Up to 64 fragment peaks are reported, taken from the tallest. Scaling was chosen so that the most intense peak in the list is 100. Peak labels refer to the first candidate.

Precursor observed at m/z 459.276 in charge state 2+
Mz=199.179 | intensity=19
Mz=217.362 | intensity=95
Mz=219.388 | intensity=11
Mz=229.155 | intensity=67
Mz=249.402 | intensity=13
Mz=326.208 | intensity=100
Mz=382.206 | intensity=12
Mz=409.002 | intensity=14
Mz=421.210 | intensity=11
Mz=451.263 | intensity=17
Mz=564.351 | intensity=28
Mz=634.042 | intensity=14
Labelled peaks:
- y2 +PL, 229.155
- y3 +P, 326.208
- b5, 382.206
Shortlist:
#1 GGPGLPLPPL - high, 90%
PTMs: none
Share of listed intensity explained: 45%
Bonds covered: 3 of 9
Species: Homo sapiens
Stretches of unproven order: G1-L5, P6-L7, P9-L10

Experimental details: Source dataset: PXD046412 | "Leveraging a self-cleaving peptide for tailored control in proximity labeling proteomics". Source species: Homo sapiens. Conditions of this sample: material: cells; extract: streptavidin pull-down of biotinylated proteins. Enzyme used for proteolysis: trypsin. For these measurements the instrument was Q Exactive HF. Peaks come from MaxQuant's processed lists, in which most multiply charged fragments are given as 1+.